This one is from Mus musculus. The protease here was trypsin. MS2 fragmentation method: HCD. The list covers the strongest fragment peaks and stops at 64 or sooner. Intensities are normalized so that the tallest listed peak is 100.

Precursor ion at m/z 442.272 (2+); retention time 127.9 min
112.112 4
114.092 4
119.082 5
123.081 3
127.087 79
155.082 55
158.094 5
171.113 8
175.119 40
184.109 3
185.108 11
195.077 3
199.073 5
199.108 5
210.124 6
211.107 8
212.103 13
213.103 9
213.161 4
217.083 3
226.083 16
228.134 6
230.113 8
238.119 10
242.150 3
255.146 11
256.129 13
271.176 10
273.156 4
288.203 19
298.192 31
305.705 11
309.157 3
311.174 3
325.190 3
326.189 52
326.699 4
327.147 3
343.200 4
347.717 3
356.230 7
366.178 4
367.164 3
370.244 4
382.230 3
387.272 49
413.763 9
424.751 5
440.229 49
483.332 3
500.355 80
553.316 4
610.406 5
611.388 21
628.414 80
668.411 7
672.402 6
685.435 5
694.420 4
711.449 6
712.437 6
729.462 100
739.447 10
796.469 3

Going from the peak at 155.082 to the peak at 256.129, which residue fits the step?
That is a gap of 101.047, so it matches threonine (T) (residue mass 101.048).

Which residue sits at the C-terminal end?
R = arginine.

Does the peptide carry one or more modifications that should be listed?
No modifications to list.

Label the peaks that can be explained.
175.119	y1
288.203	y2
387.272	y3
500.355	y4
628.414	y5
729.462	y6
413.763	y7++
155.082	b2
256.129	b3
158.094	y1-NH3
271.176	y2-NH3
370.244	y3-NH3
483.332	y4-NH3
611.388	y5-NH3
711.449	y6-H2O
712.437	y6-NH3
356.230	y6-H2O++
238.119	b3-H2O
366.178	b4-H2O
367.164	b4-NH3
127.087	a2
228.134	a3
171.113	PT-CO internal
199.108	PT internal
212.103	TQ-H2O internal
213.161	LV internal
230.113	TQ internal
242.150	QL internal
343.200	TQL internal

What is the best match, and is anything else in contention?
GPTQLVLR (confident)

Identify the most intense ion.
Ion: y6. m/z: 729.462. Corresponds to the last 6 residues (TQLVLR), charge 1+.

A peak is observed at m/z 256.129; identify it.
m/z 256.129 is assigned as b3, that is, the first 3 residues (GPT), charge 1+.

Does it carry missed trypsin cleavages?
No missed sites.